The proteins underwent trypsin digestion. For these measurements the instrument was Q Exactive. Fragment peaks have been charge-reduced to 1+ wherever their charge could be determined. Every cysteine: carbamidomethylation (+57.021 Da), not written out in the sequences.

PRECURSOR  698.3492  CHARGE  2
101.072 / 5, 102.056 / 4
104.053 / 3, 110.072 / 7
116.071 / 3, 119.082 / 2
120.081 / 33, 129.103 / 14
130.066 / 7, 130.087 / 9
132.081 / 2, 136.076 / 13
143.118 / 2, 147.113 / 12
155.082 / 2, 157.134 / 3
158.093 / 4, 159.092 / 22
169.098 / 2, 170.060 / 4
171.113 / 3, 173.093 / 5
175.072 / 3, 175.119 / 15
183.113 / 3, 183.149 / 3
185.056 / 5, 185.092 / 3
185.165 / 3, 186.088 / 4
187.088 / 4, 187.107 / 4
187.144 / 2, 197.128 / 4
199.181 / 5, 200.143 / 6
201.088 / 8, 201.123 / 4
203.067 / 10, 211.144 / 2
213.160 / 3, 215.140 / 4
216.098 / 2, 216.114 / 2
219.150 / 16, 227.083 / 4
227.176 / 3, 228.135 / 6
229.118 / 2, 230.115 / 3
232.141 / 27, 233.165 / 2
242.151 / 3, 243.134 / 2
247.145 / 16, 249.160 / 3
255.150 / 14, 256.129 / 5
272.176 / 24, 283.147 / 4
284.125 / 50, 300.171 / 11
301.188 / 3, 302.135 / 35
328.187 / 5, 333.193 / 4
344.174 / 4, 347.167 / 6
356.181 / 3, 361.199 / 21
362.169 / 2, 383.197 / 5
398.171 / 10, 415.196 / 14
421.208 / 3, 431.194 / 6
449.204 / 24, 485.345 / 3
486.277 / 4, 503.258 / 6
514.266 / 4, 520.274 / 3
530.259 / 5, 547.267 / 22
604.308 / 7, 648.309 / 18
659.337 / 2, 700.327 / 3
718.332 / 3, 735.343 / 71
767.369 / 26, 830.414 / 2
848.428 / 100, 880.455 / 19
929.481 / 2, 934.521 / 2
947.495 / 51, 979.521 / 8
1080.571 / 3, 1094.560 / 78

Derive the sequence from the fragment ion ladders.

Precursor: m/z 698.3492; charge: 2+; neutral mass: 1394.684 Da.

y series (read from the C-terminus; start 19.018, water plus a proton):
y1 175.119: +156.101 = R
y2 361.199: +186.080 = W
y? 547.267: +186.068 = a gap consistent with W, or A + D, or E + G
y? 648.309: +101.042 = T
y? 735.343: +87.034 = S
y? 848.428: +113.085 = L/I
y? 947.495: +99.067 = V
y? 1094.560: +147.065 = F
Last y -> MH+ (whole peptide): 301.13 = an unread stretch

We read the b series from the N-terminus, starting from a proton (1.007):
b2 203.067: +202.060 = a gap consistent with A + M, or D + S
b3 302.135: +99.068 = V
b4 449.204: +147.069 = F

The steps fix [gap 202.060]VFVLST[gap 186.068]WR, where a mass stands for residues that they leave open. Each L may be isoleucine.

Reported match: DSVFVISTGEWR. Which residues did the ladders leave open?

DS weighs 202.059, for the gap of 202.060.
GE weighs 186.064, for the gap of 186.068.
The whole peptide comes to 1394.683 Da, against 1394.684 measured.

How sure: 99%
Fragment ions:
102.056	immonium E
120.081	immonium F
158.093	y1-NH3
159.092	immonium W
169.098	internal-SV-H2O
175.072	a2
175.119	y1
183.113	internal-IS-H2O
185.056	b2-H2O
185.165	internal-VI-CO
187.107	internal-SV
201.123	internal-IS
203.067	b2
213.160	internal-VI
219.150	internal-VF-CO
247.145	internal-VF
284.125	b3-H2O
302.135	b3
344.174	y2-NH3
361.199	y2
421.208	a4
431.194	b4-H2O
449.204	b4
530.259	b5-H2O
547.267	y4
648.309	y5
735.343	y6
830.414	y7-H2O
848.428	y7
929.481	y8-H2O
947.495	y8
1094.560	y9